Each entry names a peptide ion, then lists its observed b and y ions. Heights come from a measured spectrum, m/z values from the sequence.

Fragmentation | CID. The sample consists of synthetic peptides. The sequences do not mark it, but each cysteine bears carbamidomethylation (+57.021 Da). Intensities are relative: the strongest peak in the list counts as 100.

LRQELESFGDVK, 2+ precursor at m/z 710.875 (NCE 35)
246.18:22 "y2+"
270.19:2 "b2+"
361.21:2 "y3+"
418.23:4 "y4+"
527.29:8 "b4+"
565.30:4 "y5+"
588.29:4 "b10++"
640.38:7 "b5+"
652.33:15 "y6+"
769.42:23 "b6+"
781.37:3 "y7+"
856.45:8 "b7+"
894.46:7 "y8+"
1003.52:6 "b8+"
1023.50:2 "y9+"
1060.54:4 "b9+"
1151.56:4 "y10+"
1175.57:100 "b10+"
1274.64:22 "b11+"

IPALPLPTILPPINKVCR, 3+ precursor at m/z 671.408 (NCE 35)
211.14:1 "b2+"
282.18:9 "b3+"
395.27:6 "b4+"
492.32:13 "b5+"
548.82:1 "y9++"
605.40:1 "b6+"
704.41:12 "y12++"
760.95:2 "y13++"
803.50:2 "b8+"
809.48:100 "y14++"
866.02:10 "y15++"
886.49:2 "y7+"
901.54:26 "y16++"
916.59:4 "b9+"
950.07:8 "y17++"
983.55:12 "y8+"
1029.67:4 "b10+"
1096.63:2 "y9+"

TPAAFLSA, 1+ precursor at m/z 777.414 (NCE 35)
270.14:2 "b3+"
290.17:2 "y3+"
341.18:10 "b4+"
437.24:3 "y4+"
488.25:35 "b5+"
508.28:4 "y5+"
579.31:2 "y6+"
601.33:100 "b6+"
676.37:1 "y7+"
688.37:33 "b7+"

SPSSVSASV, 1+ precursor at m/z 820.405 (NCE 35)
272.12:4 "b3+"
359.16:13 "b4+"
363.19:4 "y4+"
458.22:76 "b5+"
462.26:7 "y5+"
545.26:33 "b6+"
549.29:6 "y6+"
616.29:100 "b7+"
636.32:5 "y7+"
703.33:71 "b8+"
733.37:20 "y8+"

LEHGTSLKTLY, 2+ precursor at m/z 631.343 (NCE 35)
182.08:1 "y1+"
243.13:1 "b2+"
295.17:5 "y2+"
380.19:11 "b3+"
396.21:3 "y3+"
433.74:9 "b8++"
437.21:3 "b4+"
484.26:10 "b9++"
510.28:93 "y9++"
524.31:7 "y4+"
538.26:6 "b5+"
540.81:100 "b10++"
574.80:4 "y10++"
625.29:2 "b6+"
637.39:2 "y5+"
724.42:5 "y6+"
738.38:13 "b7+"
825.47:5 "y7+"
866.47:23 "b8+"
882.49:18 "y8+"
967.52:5 "b9+"
1019.55:4 "y9+"
1080.60:6 "b10+"

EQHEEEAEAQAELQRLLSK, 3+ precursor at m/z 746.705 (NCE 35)
234.14:7 "y2+"
347.23:7 "y3+"
395.17:7 "b3+"
460.31:3 "y4+"
524.21:3 "b4+"
529.32:7 "y9++"
593.35:3 "y10++"
616.41:10 "y5+"
628.87:33 "y11++"
693.39:10 "y12++"
728.91:23 "y13++"
782.30:3 "b6+"
793.43:30 "y14++"
853.33:3 "b7+"
857.95:100 "y15++"
889.90:3 "b15++"
922.47:97 "y16++"
946.44:7 "b16++"
982.37:7 "b8+"
986.60:7 "y8+"
991.00:67 "y17++"
1002.98:3 "b17++"
1046.50:13 "b18++"
1053.41:3 "b9+"
1057.64:7 "y9+"

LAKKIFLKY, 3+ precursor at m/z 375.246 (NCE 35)
157.12:9 "b3++"
182.08:7 "y1+"
185.13:7 "b2+"
221.16:1 "b4++"
277.70:7 "b5++"
285.67:6 "y4++"
310.18:4 "y2+"
313.22:2 "b3+"
342.21:6 "y5++"
351.24:2 "b6++"
406.26:4 "y6++"
423.26:11 "y3+"
441.32:9 "b4+"
470.30:61 "y7++"
471.83:17 "b8++"
505.82:100 "y8++"
554.40:3 "b5+"
570.33:13 "y4+"
683.41:4 "y5+"
701.47:3 "b6+"
811.51:5 "y6+"
814.55:2 "b7+"

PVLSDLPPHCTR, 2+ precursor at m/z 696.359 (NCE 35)
276.17:8 "y2+"
310.21:5 "b3+"
384.18:2 "y6++"
397.24:5 "b4+"
436.20:9 "y3+"
440.73:3 "y7++"
478.76:2 "b9++"
498.24:2 "y8++"
512.27:22 "b5+"
541.76:2 "y9++"
573.26:9 "y4+"
598.30:18 "y10++"
609.30:4 "b11++"
625.36:27 "b6+"
647.83:7 "y11++"
670.31:17 "y5+"
722.41:2 "b7+"
767.36:100 "y6+"
819.46:1 "b8+"
880.45:27 "y7+"
956.52:8 "b9+"
995.47:7 "y8+"
1082.50:14 "y9+"
1116.55:3 "b10+"
1195.59:10 "y10+"
1217.60:7 "b11+"